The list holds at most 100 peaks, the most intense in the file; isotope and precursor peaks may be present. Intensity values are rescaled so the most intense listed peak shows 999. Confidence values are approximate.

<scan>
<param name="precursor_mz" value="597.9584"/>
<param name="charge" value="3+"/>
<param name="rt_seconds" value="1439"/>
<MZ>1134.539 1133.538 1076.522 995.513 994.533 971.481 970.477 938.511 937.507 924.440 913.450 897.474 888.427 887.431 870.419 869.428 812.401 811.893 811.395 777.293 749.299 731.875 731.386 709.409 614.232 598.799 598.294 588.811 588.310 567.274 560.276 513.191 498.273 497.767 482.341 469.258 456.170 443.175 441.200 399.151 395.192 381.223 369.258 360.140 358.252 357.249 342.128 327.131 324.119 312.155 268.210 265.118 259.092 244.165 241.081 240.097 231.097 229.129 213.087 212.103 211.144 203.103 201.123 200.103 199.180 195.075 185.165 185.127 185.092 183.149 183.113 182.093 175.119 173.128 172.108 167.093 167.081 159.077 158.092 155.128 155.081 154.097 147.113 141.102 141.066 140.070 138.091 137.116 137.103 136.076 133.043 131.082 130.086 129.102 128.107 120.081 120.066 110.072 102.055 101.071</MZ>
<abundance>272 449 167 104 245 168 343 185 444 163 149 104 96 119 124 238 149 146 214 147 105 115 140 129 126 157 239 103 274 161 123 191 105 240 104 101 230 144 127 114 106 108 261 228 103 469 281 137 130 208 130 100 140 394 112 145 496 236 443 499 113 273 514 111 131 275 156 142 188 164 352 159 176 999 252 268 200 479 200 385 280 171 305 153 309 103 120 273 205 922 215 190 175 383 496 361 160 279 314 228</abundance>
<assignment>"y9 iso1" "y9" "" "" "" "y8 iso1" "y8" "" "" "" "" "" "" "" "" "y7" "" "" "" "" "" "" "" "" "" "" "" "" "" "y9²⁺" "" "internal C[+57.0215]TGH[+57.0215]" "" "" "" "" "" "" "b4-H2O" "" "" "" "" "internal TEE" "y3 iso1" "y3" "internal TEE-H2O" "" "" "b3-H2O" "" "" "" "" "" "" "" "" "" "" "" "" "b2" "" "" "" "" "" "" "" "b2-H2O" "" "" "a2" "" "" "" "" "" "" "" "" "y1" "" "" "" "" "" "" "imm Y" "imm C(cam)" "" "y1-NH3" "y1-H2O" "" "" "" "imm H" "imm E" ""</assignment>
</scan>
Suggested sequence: VTEETVYTC[+57.0215]TGH[+57.0215]PLK
Certainty: fair

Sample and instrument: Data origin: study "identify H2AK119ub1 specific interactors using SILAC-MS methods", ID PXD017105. Sample source (organism): Homo sapiens. Sample conditions: strain: HEK293T; material: nuclear extract pull-down; extract: mononucleosome pull-down, in-gel digest; bait: H2AK119ub1 mononucleosome and unmodified H2A mononucleosome mixed. Digested with trypsin. Recorded with HCD fragmentation (instrument: Q Exactive).